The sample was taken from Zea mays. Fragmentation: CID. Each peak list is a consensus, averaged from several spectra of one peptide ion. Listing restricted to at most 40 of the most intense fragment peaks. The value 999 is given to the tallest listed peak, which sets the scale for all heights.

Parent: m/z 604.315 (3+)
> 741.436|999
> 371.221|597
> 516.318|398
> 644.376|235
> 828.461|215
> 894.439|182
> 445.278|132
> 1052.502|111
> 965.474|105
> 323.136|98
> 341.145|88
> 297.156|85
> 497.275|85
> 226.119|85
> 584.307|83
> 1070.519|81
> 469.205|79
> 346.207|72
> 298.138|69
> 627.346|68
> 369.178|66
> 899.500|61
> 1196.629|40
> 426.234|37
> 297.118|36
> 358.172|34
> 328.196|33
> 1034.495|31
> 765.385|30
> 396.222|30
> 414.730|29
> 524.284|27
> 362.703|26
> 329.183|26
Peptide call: ETQQKPAEASPQAVQAK
Probability correct: 99%
Elemental formula: C76H127N23O28
Theoretical neutral mass: 1809.9221 Da
Order not fixed by the main ion series: E1-K5, P6-E8, Q15-K17
Annotation: 226.119 is internal PQ | 297.156 is internal PQA | 298.138 is internal PAE | 328.196 is y3-H2O | 329.183 is y3-NH3 | 341.145 is b3-H2O | 346.207 is y3 | 358.172 is internal TQQ | 362.703 is y7-NH3++ | 369.178 is internal PAEA | 371.221 is y7++ | 396.222 is internal PQAV | 414.730 is y8++ | 426.234 is internal KPAE | 445.278 is y4 | 469.205 is b4-H2O | 516.318 is y5 | 524.284 is internal PQAVQ | 627.346 is y6-NH3 | 644.376 is y6 | 741.436 is y7 | 765.385 is b7-H2O | 828.461 is y8 | 894.439 is b8-H2O | 899.500 is y9 | 965.474 is b9-H2O | 1052.502 is b10-H2O | 1070.519 is b10 | 1196.629 is y12